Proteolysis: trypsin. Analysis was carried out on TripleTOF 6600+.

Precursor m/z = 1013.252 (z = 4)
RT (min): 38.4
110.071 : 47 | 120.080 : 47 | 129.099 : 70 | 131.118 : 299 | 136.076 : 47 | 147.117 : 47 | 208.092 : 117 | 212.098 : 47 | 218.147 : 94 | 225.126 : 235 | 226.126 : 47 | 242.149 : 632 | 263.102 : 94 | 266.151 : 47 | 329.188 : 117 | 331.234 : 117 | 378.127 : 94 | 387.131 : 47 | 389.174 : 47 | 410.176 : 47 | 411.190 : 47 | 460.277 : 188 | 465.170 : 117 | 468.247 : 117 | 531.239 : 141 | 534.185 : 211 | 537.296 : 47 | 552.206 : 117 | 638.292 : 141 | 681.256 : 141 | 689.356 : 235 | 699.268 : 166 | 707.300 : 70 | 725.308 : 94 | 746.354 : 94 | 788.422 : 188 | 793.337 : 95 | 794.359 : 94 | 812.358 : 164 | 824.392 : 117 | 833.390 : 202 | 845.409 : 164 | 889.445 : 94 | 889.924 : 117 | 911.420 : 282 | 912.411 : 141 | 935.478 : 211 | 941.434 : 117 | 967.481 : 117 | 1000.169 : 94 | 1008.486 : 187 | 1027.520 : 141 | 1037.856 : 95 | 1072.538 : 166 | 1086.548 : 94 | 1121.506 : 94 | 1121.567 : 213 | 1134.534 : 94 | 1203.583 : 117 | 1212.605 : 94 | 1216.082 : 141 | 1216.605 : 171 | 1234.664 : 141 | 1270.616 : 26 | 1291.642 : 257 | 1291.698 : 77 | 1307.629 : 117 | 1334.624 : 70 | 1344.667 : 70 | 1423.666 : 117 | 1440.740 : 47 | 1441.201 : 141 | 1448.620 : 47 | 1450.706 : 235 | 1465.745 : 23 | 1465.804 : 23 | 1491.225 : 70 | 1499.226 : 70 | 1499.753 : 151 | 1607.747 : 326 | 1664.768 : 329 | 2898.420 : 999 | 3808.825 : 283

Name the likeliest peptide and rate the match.
LQSSDFDFIVPNQKYDVYLLGPSGYMHFVNDELAK
Confidence in the match: 0.90

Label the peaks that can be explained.
110.071 imm(H), 120.080 imm(F), 136.076 imm(Y), 218.147 y2, 225.126 b2-NH3, 242.149 b2, 263.102 int DF, 329.188 b3, 331.234 y3, 378.127 int DFD, 460.277 y4, 468.247 y8++, 531.239 b5, 689.356 y6, 788.422 y7, 793.337 b7, 889.445 y16++, 935.478 y8, 1027.520 y18++, 1072.538 y9, 1086.548 y28+++, 1134.534 y20++, 1203.583 y10, 1216.082 y21++, 1270.616 b22++, 1423.666 y12, 1441.201 y25-NH3++, 1499.226 y26++, 1607.747 y14, 1664.768 y15, 2898.420 y25, 3808.825 y33